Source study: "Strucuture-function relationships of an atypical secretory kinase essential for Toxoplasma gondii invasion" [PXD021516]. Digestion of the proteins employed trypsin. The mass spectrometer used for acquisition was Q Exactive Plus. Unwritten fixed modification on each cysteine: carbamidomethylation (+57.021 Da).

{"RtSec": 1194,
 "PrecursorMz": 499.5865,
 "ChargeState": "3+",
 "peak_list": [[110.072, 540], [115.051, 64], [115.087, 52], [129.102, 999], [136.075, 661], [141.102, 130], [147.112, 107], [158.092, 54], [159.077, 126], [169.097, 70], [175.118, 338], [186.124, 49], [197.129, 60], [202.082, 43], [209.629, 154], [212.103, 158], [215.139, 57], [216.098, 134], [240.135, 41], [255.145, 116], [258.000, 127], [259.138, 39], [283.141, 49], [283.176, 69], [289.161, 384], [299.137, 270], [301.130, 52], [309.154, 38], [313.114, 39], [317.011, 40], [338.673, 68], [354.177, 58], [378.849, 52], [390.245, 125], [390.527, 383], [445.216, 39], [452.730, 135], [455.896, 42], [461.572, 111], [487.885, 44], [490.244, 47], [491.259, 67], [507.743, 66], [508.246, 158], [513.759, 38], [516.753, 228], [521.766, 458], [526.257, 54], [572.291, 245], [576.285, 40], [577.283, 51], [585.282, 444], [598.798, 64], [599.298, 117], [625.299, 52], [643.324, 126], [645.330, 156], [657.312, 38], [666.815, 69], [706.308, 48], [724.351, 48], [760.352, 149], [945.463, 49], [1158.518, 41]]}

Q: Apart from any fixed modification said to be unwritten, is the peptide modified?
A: No modification to report.

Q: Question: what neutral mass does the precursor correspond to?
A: Applying (m/z − 1.00728) × 3 yields 1495.738 Da.

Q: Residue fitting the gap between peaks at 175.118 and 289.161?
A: The gap is 114.043, which matches asparagine (N), residue mass 114.043.

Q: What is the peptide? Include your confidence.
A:
1. GGPAATPGKDGALDNR	0.99

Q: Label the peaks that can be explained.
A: b2 (115.051) | y1-NH3 (158.092) | y1 (175.118) | b3 (212.103) | int PAA (240.135) | a4 (255.145) | y4²⁺ (259.138) | b4 (283.141) | int PGK (283.176) | y2 (289.161) | b5 (354.177) | y14³⁺ (461.572) | y10²⁺ (521.766) | int PGKDGA (526.257) | y11²⁺ (572.291) | y12-H2O²⁺ (598.798) | y12-NH3²⁺ (599.298) | y13²⁺ (643.324) | y6 (645.330) | y7 (760.352) | y9 (945.463)